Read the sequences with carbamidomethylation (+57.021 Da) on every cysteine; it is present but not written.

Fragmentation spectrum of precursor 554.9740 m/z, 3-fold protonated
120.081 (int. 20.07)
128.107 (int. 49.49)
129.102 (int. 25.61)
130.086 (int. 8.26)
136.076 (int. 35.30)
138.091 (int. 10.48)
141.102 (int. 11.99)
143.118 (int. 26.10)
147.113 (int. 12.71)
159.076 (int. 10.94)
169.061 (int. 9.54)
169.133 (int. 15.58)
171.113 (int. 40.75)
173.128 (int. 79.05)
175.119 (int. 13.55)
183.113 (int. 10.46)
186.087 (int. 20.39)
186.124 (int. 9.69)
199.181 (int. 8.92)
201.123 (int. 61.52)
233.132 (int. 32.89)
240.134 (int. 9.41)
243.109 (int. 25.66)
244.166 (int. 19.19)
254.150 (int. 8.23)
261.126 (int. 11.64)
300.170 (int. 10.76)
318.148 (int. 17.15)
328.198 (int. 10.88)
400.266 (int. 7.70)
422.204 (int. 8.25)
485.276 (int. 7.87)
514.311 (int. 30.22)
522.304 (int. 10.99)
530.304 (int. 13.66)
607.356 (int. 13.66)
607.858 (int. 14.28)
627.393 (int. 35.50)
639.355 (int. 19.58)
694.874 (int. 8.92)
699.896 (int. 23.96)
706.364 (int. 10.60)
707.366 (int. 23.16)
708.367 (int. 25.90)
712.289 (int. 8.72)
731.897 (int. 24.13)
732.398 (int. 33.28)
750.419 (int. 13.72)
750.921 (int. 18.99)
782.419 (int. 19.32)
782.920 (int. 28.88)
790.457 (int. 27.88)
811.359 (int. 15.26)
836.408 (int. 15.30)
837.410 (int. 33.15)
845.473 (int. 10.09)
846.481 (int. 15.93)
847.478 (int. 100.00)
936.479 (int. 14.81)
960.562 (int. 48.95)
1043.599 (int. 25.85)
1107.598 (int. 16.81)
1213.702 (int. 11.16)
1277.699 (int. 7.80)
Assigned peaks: y1-H2O = 129.102, y1-NH3 = 130.086, Imm-Y = 136.076, internal GL-CO = 143.118, y1 = 147.113, internal TG = 159.076, internal GL = 171.113, a2 = 173.128, b2-H2O = 183.113, internal GQ = 186.087, b2 = 201.123, internal LM[Oxidation]-CO = 233.132, b3-H2O = 240.134, internal GQG = 243.109, y2 = 244.166, internal LM[Oxidation] = 261.126, internal GLM[Oxidation] = 318.148, y3 = 400.266, y4 = 514.311, y11-CH4SO++ = 607.356, y11-CH4SO++ isotope = 607.858, y5 = 627.393, y11++ = 639.355, y12-NH3++ = 694.874, y13-CH4SO++ = 699.896, y13++ = 731.897, y13++ isotope = 732.398, y14-CH4SO++ = 750.419, y14-CH4SO++ isotope = 750.921, y14++ = 782.419, y14++ isotope = 782.920, y6 = 790.457, y7 = 847.478, y8 = 960.562, y9-CH4SO = 1043.599, y9 = 1107.598, y11-CH4SO = 1213.702, y11 = 1277.699
ID: VTGQGLM[Oxidation]LGYLNRPK
Assignment confidence: near certain
Elemental formula: C73H123N21O21S
Theoretical neutral mass: 1661.8923 Da
Error: +4.7 ppm
Cleavages seen: 12 of 14
Source protein: AMP-dependent synthetase and ligase (Cthe_0133, A3DBP5)
Protein positions: 350-364

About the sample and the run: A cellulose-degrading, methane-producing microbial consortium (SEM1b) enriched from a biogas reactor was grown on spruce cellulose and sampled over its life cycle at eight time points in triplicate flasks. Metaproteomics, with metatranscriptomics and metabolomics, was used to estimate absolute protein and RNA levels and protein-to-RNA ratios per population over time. Cells separated from substrate by centrifugation, bead-beating lysis, SDS-PAGE with each lane cut into 16 slices, in-gel trypsin digestion, C18 desalting; nanoLC-MS/MS on Q Exactive, 90 min gradient, data-dependent top-10, label-free quantification. The sample: organism: SEM1b microbial consortium (Ruminiclostridium thermocellum, Coprothermobacter proteolyticus, Methanothermobacter thermautotrophicus and others); material: cells from culture; medium: spruce cellulose medium; time: 23 h. Proteins were cut into peptides with trypsin. MS instrument: Q Exactive | fragmentation: HCD.